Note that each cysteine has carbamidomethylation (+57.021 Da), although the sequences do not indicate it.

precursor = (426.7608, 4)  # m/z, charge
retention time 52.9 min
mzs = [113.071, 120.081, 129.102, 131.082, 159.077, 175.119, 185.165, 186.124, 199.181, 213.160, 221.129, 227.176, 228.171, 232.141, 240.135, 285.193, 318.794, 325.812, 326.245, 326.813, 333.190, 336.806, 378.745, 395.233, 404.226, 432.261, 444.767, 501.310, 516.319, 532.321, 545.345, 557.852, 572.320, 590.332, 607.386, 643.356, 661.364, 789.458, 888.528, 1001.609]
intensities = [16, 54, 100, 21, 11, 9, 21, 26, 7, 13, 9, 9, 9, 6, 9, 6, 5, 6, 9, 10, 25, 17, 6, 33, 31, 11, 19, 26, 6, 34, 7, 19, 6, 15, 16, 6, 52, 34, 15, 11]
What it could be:
- GTFGKVILVKEKATGR [99%]
Modified residues: none | Calculated mass: 1703.0094 Da | Precursor error: +2.8 ppm | Intensity explained: 76% | Bond coverage: 12 of 15 | Measured neutral mass: 1703.014 Da | Residues the ladder does not order: G1-T2, F3-K5
Annotated peaks: y1 175.119, y2 232.141, y3 333.190, y4 404.226, y5 532.321, y6 661.364, y6³⁺ 221.129, y7 789.458, y7²⁺ 395.233, y8 888.528, y8²⁺ 444.767, y9 1001.609, y9²⁺ 501.310, y10²⁺ 557.852, y11²⁺ 607.386, b2 159.077, b6 590.332, y6-H2O 643.356, b6-H2O 572.320, a2 131.082, int VI-CO 185.165, int GK 186.124, int IL-CO 199.181, int VI 213.160, int IL 227.176, int KV 228.171, int GKV 285.193, int VIL 326.245, int FGKV 432.261, imm. F 120.081

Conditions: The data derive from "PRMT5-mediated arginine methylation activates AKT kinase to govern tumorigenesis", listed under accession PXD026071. Sample organism: Homo sapiens. Sample conditions: strain: HEK293T; material: cells; genotype: HA-AKT1 overexpression; time: 48 h post transfection; extract: HA immunoprecipitation, AKT1 gel band. Proteolysis: trypsin. The measurements used Orbitrap Fusion Lumos as the mass spectrometer and HCD for fragmentation.